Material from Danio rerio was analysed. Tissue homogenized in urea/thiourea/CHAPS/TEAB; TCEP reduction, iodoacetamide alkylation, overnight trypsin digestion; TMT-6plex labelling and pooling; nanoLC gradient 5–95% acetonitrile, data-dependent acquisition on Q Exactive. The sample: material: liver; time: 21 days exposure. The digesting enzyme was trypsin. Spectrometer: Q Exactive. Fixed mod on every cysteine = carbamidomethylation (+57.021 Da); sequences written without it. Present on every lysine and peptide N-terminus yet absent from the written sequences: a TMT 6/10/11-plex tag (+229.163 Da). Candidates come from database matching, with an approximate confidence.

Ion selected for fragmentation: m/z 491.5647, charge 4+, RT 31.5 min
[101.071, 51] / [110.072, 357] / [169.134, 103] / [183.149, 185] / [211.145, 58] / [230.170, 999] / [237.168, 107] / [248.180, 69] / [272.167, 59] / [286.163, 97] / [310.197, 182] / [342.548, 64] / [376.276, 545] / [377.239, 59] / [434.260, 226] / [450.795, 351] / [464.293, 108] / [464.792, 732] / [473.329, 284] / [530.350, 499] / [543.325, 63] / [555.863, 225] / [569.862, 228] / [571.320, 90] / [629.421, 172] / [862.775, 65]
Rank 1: FGHKPLPVVGPK
Reliability: 0.99
Modified residues: only the fixed ones
Elemental formula: C86[13C]12H158N19[15N]3O19
Theoretical neutral mass: 1962.2387 Da
Mass error: -4.6 ppm
Residues the ladder does not order: P7-V8
Fragment matches: 110.072: Imm-H; 183.149: internal PL-CO; 211.145: internal PL; 230.170: whole tag; 237.168: y2++; 286.163: b3++; 310.197: b4+++; 342.548: b5+++; 376.276: y1; 377.239: b1; 434.260: b2; 464.792: b4++; 473.329: y2; 530.350: y3; 543.325: a3; 569.862: b6++; 571.320: b3; 629.421: y4